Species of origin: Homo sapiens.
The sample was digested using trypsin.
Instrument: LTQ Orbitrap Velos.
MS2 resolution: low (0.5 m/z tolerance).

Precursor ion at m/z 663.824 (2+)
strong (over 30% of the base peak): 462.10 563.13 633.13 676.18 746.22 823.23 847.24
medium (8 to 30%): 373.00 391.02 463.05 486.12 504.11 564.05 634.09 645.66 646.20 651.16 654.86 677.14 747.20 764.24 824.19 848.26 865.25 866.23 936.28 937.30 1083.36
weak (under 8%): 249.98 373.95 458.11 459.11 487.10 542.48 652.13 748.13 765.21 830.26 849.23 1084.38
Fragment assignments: 249.98 (y2), 373.00 (b3-H2O), 391.02 (b3), 462.10 (y4), 463.05 (y4 M+1), 486.12 (b4-H2O), 504.11 (b4), 563.13 (y5), 564.05 (y5 M+1), 633.13 (b5-H2O), 634.09 (b5-H2O M+1), 651.16 (b5), 652.13 (b5 M+1), 654.86 (precursor-H2O++), 676.18 (y6), 677.14 (y6 M+1), 746.22 (b6-H2O), 764.24 (b6), 765.21 (b6 M+1), 823.23 (y7), 824.19 (y7 M+1), 847.24 (b7-H2O), 865.25 (b7), 866.23 (b7 M+1), 936.28 (y8), 937.30 (y8 M+1), 1083.36 (y9), 1084.38 (y9 M+1)
Top candidate: ENFLFLTPDCK
Assignment confidence: 0.99
Competing matches: nothing close
Modifications: none
Formula: C61H91N13O18S
Monoisotopic mass: 1325.6326 Da
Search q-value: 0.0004
Source protein: Kininogen-1 (KNG1, P01042)
Position in protein: 209-219
Taxon: Homo sapiens
Observed mass: 1325.633 Da